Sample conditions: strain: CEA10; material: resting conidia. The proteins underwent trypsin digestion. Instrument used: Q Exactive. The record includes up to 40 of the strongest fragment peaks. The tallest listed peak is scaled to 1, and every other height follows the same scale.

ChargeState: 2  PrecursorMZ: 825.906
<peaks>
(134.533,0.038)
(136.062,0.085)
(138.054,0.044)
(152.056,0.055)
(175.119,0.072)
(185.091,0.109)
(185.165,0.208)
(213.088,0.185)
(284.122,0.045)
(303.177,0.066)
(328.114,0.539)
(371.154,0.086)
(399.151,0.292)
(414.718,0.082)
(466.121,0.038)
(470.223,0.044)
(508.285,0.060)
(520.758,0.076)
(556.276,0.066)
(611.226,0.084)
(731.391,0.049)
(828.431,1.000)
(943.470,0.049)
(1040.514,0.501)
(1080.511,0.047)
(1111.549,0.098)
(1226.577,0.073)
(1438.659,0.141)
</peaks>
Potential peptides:
  VIPDDAPDPNGSAVQR (confidence 0.99)
Modifications: none | Molecular formula: C69H111N21O26 | Monoisotopic mass: 1649.8009 Da | Explained intensity: 88% | Bonds covered: 9 of 15 | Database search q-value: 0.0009 | From protein: adenosine deaminase (AFUA_3G15090, Q4WZ26) | Position in protein: 20-35 | Neutral mass: 1649.797 Da | Stretches of unproven order: V1-I2, P3-D4, N10-V14
Matched peaks:
y1 175.119
int. PD-CO 185.091
a2 185.165
int. PD 213.088
int. DAP 284.122
y2 303.177
int. PDD 328.114
int. PDDA 399.151
y8++ 414.718
y10++ 520.758
y11++ 556.276
int. PDDAPD 611.226
y7 731.391
y8 828.431
y9 943.470
y10 1040.514
y11 1111.549
y12 1226.577
y14 1438.659